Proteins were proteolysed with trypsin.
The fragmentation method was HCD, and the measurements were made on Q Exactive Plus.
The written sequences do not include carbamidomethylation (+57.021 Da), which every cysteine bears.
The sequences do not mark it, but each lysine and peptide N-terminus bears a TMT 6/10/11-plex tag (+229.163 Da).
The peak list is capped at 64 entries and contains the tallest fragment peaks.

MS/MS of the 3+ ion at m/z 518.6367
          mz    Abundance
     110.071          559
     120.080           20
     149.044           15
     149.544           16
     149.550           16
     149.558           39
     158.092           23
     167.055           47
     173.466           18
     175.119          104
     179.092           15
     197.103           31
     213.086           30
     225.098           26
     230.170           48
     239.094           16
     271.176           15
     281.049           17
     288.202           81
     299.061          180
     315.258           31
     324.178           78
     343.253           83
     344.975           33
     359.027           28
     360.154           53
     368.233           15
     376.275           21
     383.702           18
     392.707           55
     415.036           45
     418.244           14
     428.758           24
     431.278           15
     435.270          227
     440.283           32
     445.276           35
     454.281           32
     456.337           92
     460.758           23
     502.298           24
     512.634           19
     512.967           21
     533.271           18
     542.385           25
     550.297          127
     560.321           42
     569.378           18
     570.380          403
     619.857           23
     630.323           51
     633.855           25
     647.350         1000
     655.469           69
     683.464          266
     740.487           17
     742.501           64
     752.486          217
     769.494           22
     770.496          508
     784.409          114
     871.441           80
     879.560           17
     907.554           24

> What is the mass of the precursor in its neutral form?
The neutral mass is 1552.888 Da, from (m/z − 1.00728) × 3.

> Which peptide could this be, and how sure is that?
ILNLSHPDFLR (prob. 99%)

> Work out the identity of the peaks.
175.119: y1 +R, 288.202: y2 +L, 435.270: y3 +F, 550.297: y4 +D, 647.350: y5 +P, 324.178: y5²⁺, 784.409: y6 +H, 392.707: y6²⁺, 871.441: y7 +S, 343.253: b1 +I, 456.337: b2 +L, 570.380: b3 +N, 683.464: b4 +L, 770.496: b5 +S, 907.554: b6 +H, 454.281: b6²⁺, 560.321: b8²⁺ +PD, 633.855: b9²⁺ +F, 158.092: y1-NH3, 271.176: y2-NH3, 418.244: y3-NH3, 533.271: y4-NH3, 630.323: y5-NH3, 383.702: y6-H2O²⁺, 752.486: b5-H2O, 445.276: b6-H2O²⁺, 315.258: a1, 542.385: a3, 655.469: a4, 742.501: a5, 879.560: a6, 512.634: precursor-H2O³⁺, 512.967: precursor-NH3³⁺, 197.103: SH-CO internal, 213.086: PD internal, 225.098: SH internal, 360.154: PDF internal, 110.071: imm(H), 120.080: imm(F), 230.170: intact tag

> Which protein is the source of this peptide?
Importin N-terminal domain-containing protein (CTHT_0022490, G0S4E1, Chaetomium thermophilum), residues 658 to 668.